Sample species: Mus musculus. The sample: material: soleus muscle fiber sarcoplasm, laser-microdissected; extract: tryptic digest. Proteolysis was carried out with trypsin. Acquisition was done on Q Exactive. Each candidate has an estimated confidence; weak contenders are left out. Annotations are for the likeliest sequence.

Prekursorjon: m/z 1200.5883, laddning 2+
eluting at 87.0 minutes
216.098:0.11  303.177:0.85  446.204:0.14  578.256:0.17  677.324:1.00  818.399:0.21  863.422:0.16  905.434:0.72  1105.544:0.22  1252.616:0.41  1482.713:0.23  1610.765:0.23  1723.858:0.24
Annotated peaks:
303.177 → y2
818.399 → y7
905.434 → y8
1105.544 → y10
1252.616 → y11
1610.765 → y14
1723.858 → y15
216.098 → b2
578.256 → b5
677.324 → b6
446.204 → b4-H2O
Top hit: (cam)-ASFTNVIETQFTVSGLTEDQR (40%)